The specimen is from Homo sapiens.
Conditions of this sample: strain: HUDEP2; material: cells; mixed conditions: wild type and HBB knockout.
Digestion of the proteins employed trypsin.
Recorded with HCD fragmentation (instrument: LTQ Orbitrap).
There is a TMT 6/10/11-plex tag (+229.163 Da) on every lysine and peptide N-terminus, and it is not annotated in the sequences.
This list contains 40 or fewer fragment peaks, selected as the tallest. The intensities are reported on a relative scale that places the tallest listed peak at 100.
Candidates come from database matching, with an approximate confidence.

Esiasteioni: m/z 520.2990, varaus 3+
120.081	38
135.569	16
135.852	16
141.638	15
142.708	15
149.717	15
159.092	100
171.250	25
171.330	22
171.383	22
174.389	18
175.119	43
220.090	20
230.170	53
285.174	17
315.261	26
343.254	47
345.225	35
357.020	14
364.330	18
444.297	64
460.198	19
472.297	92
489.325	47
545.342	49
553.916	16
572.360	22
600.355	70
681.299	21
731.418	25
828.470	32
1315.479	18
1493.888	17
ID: LEQLDWTVGLR
Match confidence: 99%
PTMs: only the fixed ones | Elemental formula: C68[13C]4H116N17[15N]O20 | Share of listed intensity explained: 62% | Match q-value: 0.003 | Source protein: Gem-associated protein 4 (GEMIN4, P57678) | Organism: Homo sapiens | Residues the ladder does not order: L4-D5, G9-L10
Marked peaks: 159.092 (W immonium); 175.119 (y1); 230.170 (cleaved tag); 315.261 (a1); 343.254 (b1); 345.225 (y3); 444.297 (y4); 472.297 (b2); 545.342 (y5); 572.360 (a3); 600.355 (b3); 731.418 (y6); 828.470 (b5)